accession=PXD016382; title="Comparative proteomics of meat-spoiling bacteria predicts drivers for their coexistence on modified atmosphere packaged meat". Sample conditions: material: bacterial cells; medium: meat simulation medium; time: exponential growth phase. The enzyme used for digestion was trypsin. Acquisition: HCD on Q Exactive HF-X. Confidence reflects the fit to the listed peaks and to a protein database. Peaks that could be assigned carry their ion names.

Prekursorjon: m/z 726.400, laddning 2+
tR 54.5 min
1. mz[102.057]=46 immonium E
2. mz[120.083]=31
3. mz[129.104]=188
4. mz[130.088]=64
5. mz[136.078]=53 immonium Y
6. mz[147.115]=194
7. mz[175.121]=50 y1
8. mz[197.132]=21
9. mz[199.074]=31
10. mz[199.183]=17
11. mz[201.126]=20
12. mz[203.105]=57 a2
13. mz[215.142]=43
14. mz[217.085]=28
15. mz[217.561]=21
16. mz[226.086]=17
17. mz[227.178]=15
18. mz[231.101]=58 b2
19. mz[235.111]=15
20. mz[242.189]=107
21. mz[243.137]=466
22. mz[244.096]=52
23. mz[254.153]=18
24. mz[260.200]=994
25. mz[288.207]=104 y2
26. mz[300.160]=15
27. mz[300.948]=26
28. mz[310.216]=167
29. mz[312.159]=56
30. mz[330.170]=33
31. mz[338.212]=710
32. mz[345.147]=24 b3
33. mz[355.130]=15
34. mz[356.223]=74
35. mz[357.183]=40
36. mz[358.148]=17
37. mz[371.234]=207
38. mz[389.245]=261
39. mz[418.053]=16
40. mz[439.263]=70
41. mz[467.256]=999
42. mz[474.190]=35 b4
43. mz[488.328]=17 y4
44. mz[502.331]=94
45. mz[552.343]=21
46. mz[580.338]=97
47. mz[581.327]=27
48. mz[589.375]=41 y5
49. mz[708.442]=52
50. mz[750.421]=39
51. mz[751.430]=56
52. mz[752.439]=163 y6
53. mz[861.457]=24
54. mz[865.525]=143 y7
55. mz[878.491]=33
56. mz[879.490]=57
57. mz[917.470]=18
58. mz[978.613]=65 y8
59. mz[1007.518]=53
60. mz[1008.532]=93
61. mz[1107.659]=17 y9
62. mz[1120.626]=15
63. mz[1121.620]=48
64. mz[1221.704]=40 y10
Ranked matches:
* TENELIYTSLIR, probability 90%
Calculated mass: 1450.7668 Da
Bond coverage: 9 of 11
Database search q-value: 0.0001
Observed mass: 1450.785 Da